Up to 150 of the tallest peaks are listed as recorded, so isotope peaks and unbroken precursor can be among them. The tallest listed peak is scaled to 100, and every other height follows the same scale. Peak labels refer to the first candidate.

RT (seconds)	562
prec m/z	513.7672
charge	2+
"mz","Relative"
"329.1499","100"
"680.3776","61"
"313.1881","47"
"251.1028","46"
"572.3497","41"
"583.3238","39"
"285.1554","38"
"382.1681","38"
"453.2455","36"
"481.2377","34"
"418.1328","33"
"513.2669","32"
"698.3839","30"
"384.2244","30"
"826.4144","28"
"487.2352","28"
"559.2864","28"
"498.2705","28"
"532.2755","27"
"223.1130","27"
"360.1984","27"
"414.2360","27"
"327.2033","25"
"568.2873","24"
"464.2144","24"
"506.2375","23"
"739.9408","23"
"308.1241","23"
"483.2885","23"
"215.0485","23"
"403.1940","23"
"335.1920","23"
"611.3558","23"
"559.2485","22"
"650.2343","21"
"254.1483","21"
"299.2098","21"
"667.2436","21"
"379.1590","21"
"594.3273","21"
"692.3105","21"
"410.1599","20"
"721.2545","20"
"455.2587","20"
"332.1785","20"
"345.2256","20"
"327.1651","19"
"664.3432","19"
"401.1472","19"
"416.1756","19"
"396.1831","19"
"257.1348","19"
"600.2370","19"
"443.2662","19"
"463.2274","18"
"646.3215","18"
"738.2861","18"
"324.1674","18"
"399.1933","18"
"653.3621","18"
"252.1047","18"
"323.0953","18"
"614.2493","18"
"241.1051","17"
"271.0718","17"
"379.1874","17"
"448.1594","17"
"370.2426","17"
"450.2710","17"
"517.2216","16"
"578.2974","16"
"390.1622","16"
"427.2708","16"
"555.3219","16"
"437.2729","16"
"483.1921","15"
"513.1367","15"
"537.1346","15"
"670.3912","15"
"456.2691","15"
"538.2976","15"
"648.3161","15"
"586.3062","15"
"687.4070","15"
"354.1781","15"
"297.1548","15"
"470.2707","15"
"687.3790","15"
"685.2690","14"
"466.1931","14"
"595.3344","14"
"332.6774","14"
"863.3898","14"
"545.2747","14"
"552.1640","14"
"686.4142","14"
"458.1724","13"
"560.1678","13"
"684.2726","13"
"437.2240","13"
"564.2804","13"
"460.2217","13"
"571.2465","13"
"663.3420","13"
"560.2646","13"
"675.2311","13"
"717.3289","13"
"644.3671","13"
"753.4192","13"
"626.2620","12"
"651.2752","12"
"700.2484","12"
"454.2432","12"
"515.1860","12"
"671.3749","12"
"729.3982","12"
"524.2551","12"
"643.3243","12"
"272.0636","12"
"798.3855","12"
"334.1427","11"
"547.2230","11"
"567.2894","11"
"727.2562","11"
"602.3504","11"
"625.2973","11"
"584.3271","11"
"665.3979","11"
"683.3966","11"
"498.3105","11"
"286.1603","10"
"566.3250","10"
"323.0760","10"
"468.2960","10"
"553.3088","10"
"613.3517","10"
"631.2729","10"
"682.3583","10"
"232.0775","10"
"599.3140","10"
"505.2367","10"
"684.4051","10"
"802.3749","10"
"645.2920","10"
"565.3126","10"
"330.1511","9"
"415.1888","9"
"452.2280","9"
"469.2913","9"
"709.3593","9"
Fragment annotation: 285.1554 b3, 286.1603 b3 isotope, 329.1499 y2, 330.1511 y2 isotope, 384.2244 b4, 416.1756 y3, 470.2707 a5, 481.2377 b5-NH3, 498.2705 b5, 594.3273 b6-NH3, 595.3344 b6-NH3 isotope, 611.3558 b6, 625.2973 y5-H2O, 670.3912 a7, 680.3776 b7-H2O, 698.3839 b7
Proposed peptide: GQVVNISYF
Est. probability: 0.95
Modifications: none
Chemical formula: C48H71N11O14
Error: +1.6 ppm
Explained intensity: 16%
Bonds covered: 5 of 8
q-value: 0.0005
Protein match: Endo-1,4-beta-xylanase Z (xynZ, P10478)
Location: 49-57
Organism: Acetivibrio thermocellus
Neutral mass: 1025.520 Da
Termini: one end was not made by the enzyme
Order taken from the database: G1-V3, Y8-F9

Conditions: The sample originates from Acetivibrio thermocellus DSM 2360. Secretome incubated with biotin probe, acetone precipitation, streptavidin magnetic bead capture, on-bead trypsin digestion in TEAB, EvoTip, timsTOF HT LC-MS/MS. Sample conditions: strain: DSM 2360; material: secretome; medium: MTC medium with cellobiose. Cleavage enzyme: trypsin. The mass spectrometer was timsTOF HT.